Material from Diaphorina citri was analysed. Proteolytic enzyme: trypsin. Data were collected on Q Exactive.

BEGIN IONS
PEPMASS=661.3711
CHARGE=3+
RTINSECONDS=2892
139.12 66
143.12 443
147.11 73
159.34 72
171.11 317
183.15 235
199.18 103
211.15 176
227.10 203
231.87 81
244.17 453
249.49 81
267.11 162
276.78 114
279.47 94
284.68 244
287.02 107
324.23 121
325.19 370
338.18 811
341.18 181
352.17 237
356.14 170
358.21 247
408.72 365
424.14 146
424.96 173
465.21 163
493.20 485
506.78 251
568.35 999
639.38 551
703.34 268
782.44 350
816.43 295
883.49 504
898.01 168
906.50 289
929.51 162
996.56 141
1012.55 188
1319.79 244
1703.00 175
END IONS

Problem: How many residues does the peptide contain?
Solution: A total of 18 residues.

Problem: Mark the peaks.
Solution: 143.12 a2; 147.11 y1; 171.11 b2; 183.15 internal PI-CO; 211.15 internal PI; 227.10 internal PE; 244.17 y2; 267.11 internal EH; 284.68 y5^2; 325.19 internal PLN; 341.18 y3-NH3; 356.14 internal PEE; 358.21 y3; 493.20 internal PEEH; 568.35 y5; 639.38 y6; 703.34 internal PEEHPI; 782.44 y7; 883.49 y8; 906.50 y16^2; 996.56 y9; 1319.79 y12

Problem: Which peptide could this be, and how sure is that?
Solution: VAPEEHPILLTE[Methyl]APLNPK
Certainty: very likely